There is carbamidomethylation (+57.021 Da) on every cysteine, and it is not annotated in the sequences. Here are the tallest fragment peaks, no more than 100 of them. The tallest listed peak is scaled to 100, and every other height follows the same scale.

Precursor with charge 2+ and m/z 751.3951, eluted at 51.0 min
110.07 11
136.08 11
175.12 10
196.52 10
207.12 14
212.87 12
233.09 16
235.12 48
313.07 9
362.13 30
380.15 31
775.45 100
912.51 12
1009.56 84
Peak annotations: 175.12 (y1); 775.45 (y7); 912.51 (y8); 1009.56 (y9); 380.15 (b3); 233.09 (b2-H2O); 362.13 (b3-H2O); 207.12 (PH-CO internal); 235.12 (PH internal); 110.07 (immonium H); 136.08 (immonium Y)
ID: YSELPHPAYVLGR, fairly high, 90%
Modifications: none | Chemical formula: C70H104N18O19 | Monoisotopic mass: 1500.7725 Da | Error: +2.1 ppm | Cleavages seen: 5 of 12 | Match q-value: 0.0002 | Precursor neutral mass: 1500.776 Da

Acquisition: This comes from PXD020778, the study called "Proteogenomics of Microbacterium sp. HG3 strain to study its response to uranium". The sample comes from Microbacterium sp. Protease for the digest: trypsin. Mass spectrometer: Q Exactive HF.